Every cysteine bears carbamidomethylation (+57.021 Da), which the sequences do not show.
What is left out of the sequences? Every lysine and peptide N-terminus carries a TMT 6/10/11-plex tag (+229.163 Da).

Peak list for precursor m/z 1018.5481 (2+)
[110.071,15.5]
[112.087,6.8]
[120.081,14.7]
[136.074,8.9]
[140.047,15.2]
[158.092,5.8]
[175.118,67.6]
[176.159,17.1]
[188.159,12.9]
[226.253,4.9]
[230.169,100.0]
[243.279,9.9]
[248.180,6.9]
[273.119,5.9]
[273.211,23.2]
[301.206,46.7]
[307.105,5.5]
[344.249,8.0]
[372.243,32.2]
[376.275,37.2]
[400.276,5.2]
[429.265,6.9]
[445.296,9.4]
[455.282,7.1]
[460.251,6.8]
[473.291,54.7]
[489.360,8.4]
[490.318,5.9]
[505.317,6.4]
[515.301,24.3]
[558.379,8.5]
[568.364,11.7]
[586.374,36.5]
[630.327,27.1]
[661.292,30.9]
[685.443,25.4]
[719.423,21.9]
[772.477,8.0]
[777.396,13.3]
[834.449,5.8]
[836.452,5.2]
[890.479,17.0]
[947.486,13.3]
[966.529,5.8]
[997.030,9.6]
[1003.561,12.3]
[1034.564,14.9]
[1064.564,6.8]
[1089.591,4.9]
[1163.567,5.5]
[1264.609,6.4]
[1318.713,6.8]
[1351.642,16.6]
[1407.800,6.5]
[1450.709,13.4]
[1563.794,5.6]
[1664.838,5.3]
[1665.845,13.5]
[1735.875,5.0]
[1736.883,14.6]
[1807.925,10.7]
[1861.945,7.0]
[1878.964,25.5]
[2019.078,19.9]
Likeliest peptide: AATIVSTSEGVIW(+31.99)GLDR 0.90
Formula: C86[13C]4H147N22[15N]O30 | Calculated mass: 2035.0789 Da | Precursor mass error: +1.4 ppm | Share of listed intensity explained: 58% | Bond coverage: 11 of 16 | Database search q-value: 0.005 | Protein: cAMP-dependent protein kinase type II regulatory subunit (NEMVEDRAFT_v1g169332, A7SDH8) | Organism: Nematostella vectensis | Order taken from the database: S8-E9, V11-W13, G14-D16
Fragment assignments:
230.169	tag ion
175.118	y1
473.291	b3
301.206	b1
586.374	b4
372.243	b2
661.292	y5-17
685.443	b5
273.211	a1
890.479	y7
1351.642	y12
1450.709	y13
947.486	y8
568.364	b4-18
445.296	a3
558.379	a4
772.477	b6
344.249	a2
455.282	b3-18
1861.945	b16
460.251	y4
112.087	immonium R-17
1264.609	y11
273.119	y2-17
158.092	y1-17
1563.794	y14
1163.567	y10
1664.838	y15
1735.875	y16
1089.591	b9

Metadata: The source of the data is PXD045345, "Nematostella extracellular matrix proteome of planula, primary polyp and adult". Sampled organism(s): Nematostella vectensis. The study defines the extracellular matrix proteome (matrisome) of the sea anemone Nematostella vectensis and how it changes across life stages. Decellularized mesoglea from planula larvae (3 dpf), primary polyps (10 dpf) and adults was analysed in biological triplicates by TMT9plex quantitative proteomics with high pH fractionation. Recorded for this sample: material: decellularized mesoglea (extracellular matrix). For digestion, trypsin was used. The data come from Q Exactive.